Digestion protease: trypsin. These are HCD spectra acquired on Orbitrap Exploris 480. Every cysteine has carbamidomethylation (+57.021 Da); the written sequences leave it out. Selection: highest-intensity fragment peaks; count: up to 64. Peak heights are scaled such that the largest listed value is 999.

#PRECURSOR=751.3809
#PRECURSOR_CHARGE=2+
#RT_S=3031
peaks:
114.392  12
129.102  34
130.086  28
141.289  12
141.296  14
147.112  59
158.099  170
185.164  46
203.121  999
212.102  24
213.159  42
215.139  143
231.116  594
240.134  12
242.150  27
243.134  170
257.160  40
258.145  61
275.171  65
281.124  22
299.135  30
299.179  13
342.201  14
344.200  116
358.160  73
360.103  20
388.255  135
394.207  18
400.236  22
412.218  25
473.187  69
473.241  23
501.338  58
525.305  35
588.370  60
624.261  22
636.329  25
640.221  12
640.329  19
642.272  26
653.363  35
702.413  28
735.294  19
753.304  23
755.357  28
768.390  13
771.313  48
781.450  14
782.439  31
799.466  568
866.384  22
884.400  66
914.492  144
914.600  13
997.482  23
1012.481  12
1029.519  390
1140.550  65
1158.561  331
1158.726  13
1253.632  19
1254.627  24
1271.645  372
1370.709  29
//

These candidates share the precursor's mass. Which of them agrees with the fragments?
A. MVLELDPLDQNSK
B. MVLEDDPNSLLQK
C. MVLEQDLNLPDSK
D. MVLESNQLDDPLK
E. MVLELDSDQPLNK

It's B: MVLEDDPNSLLQK.

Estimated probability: 0.99
Peaks accounted for: 129.102 y1-H2O, 130.086 y1-NH3, 147.112 y1, 185.164 int VL-CO, 203.121 a2, 212.102 int PN, 213.159 int VL, 215.139 int LE-CO, 231.116 b2, 242.150 int LQ, 243.134 int LE, 257.160 y2-H2O, 258.145 y2-NH3, 275.171 y2, 281.124 int PNS-H2O, 299.135 int PNS, 342.201 int VLE, 344.200 b3, 358.160 int LED, 360.103 int EDD, 388.255 y3, 400.236 y7 2+, 412.218 int PNSL, 473.187 int LEDD, 473.241 b4, 501.338 y4, 525.305 int PNSLL, 588.370 y5, 636.329 y11 2+, 653.363 int PNSLLQ, 702.413 y6, 781.450 y7-H2O, 782.439 y7-NH3, 799.466 y7, 914.492 y8, 1029.519 y9, 1140.550 y10-H2O, 1158.561 y10, 1253.632 y11-H2O, 1254.627 y11-NH3, 1271.645 y11, 1370.709 y12